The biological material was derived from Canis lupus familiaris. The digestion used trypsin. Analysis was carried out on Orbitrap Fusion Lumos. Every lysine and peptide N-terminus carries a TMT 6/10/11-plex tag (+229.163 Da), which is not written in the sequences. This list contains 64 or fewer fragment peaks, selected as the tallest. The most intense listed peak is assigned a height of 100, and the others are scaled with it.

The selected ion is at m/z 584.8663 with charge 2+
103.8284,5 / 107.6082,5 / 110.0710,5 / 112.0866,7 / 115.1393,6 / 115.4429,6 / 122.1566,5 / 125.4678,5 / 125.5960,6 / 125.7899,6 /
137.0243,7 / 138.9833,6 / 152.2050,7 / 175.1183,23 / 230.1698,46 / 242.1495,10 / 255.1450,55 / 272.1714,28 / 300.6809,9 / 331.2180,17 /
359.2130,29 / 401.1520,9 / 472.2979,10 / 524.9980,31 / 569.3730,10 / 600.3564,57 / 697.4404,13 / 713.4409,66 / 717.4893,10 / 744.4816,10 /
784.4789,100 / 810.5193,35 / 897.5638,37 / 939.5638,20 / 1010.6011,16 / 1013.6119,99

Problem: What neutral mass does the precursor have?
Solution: Mass (neutral) 1167.718 Da, computed as (m/z − 1.00728) × 2.

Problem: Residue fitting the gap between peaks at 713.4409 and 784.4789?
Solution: That is a gap of 71.0380, so it matches alanine (A) (residue mass 71.0371).

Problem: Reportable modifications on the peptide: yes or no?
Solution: No reportable modification.

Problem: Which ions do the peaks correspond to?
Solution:
* 175.1183 = y1
* 272.1714 = y2
* 569.3730 = y5
* 697.4404 = y6
* 810.5193 = y7
* 359.2130 = b1
* 472.2979 = b2
* 600.3564 = b3
* 713.4409 = b4
* 784.4789 = b5
* 897.5638 = b6
* 255.1450 = y2-NH3
* 331.2180 = a1
* 242.1495 = int. LQ
* 112.0866 = immonium R-NH3
* 230.1698 = intact tag

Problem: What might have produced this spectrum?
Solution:
- ELQLALPR - 95%
- ELQLAIPR - 5%
The sequence fits with Ile and with Leu.

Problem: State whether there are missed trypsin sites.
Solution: No.

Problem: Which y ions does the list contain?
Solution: y1, y2, y5, y6 and y7.

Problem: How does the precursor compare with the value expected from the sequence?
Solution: Calculated m/z 584.8662 implies an error of +0.2 ppm.